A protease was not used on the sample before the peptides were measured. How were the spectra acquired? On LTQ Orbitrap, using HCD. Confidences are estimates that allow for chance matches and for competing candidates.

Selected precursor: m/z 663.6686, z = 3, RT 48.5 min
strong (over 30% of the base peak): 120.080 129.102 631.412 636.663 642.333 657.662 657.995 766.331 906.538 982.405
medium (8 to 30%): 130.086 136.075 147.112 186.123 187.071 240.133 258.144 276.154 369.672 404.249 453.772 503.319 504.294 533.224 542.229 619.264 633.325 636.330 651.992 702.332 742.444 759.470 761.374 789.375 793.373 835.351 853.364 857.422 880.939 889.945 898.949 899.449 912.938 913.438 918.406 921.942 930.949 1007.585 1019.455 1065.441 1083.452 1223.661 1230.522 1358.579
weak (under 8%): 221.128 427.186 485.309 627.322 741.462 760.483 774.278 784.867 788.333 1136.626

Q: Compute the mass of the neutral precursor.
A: 1987.984 Da, obtained as 3 × (m/z − 1.00728).

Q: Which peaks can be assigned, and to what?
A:
147.112 → y1+
276.154 → y2+
404.249 → y3+
503.319 → y4+
631.412 → y5+
759.470 → y6+
906.538 → y7+
453.772 → y7++
1007.585 → y8+
504.294 → y8++
1136.626 → y9+
1223.661 → y10+
619.264 → b4+
766.331 → b5+
853.364 → b6+
427.186 → b6++
982.405 → b7+
1083.452 → b8+
542.229 → b8++
1230.522 → b9+
1358.579 → b10+
793.373 → b12++
857.422 → b13++
921.942 → b14++
129.102 → y1-H2O+
130.086 → y1-NH3+
258.144 → y2-H2O+
485.309 → y4-H2O+
741.462 → y6-H2O+
742.444 → y6-NH3+
702.332 → b5-CH4SO+
835.351 → b6-H2O+
918.406 → b7-CH4SO+
1019.455 → b8-CH4SO+
1065.441 → b8-H2O+
533.224 → b8-H2O++
784.867 → b12-NH3++
912.938 → b14-H2O++
913.438 → b14-NH3++
642.333 → precursor-CH4SO+++
657.662 → precursor-H2O+++
657.995 → precursor-NH3+++
120.080 → Imm-F

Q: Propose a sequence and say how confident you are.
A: M(ox)REWFSETFQKVKEK
Certainty: very high, 99%

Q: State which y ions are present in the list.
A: y1, y2, y3, y4, y5, y6, y7, y8, y9 and y10.